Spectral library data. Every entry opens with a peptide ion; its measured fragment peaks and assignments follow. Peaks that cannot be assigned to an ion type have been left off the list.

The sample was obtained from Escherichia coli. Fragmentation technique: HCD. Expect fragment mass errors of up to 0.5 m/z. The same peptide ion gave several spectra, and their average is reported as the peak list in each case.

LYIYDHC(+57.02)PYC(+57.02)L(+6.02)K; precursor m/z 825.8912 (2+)
249.14 93 a2
266.15 16 y2
390.41 16 b3
426.29 25 y3
492.33 16 y7^2+
589.33 14 y4
631.44 30 y9^2+
686.46 100 y5
687.51 36 y5 isotope
846.41 33 y6
965.40 35 b7
966.54 24 b7 isotope
983.52 29 y7
984.60 12 y7 isotope
1098.51 31 y8
1099.57 19 y8 isotope
1225.45 14 b9
1261.58 63 y9
1262.55 16 y9 isotope
1374.54 33 y10
1375.62 23 y10 isotope
1385.68 17 b10
Probability: 0.99

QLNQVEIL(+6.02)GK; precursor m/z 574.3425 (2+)
214.22 91 a2
224.32 23 b2-H2O
225.09 27 b2-NH3
242.15 20 b2
323.20 93 y3
339.23 59 b3-NH3
356.14 42 b3
436.34 100 y4
467.43 54 b4-NH3
484.06 24 b4
664.50 78 y6
694.31 57 b6-H2O
775.52 28 y7-NH3
807.56 42 b7-H2O
906.70 90 y8
907.52 44 y8 isotope
Probability: 0.99